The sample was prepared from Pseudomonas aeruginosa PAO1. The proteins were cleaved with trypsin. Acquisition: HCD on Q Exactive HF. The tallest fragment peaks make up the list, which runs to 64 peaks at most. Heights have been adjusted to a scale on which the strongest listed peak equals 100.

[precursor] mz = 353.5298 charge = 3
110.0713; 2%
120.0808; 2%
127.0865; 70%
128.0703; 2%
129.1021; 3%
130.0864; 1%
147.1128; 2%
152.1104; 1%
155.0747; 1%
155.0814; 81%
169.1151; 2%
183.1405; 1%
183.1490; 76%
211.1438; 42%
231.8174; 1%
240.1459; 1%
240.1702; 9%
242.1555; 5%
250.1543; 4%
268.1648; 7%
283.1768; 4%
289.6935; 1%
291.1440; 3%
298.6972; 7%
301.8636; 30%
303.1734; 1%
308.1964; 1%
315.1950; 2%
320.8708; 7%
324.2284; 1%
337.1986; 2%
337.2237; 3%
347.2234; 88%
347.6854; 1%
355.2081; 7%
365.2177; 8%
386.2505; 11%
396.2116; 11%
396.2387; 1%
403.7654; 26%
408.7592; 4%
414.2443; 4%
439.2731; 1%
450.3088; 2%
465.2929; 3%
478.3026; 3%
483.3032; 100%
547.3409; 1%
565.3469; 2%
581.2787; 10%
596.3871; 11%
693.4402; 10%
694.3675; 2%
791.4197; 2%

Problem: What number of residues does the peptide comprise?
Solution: The peptide has 9 residues.

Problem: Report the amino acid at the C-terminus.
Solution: That is lysine (K).

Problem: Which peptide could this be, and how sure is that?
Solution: {"GPIPLPT(+79.97)RK": "99%"}

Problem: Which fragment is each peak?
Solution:
- a2+, 127.0865
- y1-H2O+, 129.1021
- y1-NH3+, 130.0864
- y1+, 147.1128
- y2++, 152.1104
- b2+, 155.0814
- int PI-CO, 183.1490
- int PI, 211.1438
- a3+, 240.1702
- y4-H3PO4++, 242.1555
- b3-H2O+, 250.1543
- b3+, 268.1648
- y4++, 291.1440
- y5-H3PO4++, 298.6972
- int PIP, 308.1964
- precursor-H3PO4+++, 320.8708
- int IPL, 324.2284
- a4+, 337.2237
- y6-H3PO4++, 347.2234
- y5++, 347.6854
- b4+, 365.2177
- y3-H3PO4+, 386.2505
- y6++, 396.2116
- y7-H3PO4++, 403.7654
- a5+, 450.3088
- b5+, 478.3026
- y4-H3PO4+, 483.3032
- y4+, 581.2787
- y5-H3PO4+, 596.3871
- y6-H3PO4+, 693.4402
- y5+, 694.3675
- y6+, 791.4197

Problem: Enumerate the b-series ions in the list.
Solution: b2, b3, b4 and b5.

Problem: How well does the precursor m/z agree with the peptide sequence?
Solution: A theoretical m/z of 353.5301 puts the error at -0.9 ppm.

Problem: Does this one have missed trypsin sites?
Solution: Yes, 1: after R8.

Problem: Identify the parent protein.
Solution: Small ribosomal subunit protein uS10 (rpsJ, Q9HWD4), residues 38 to 46.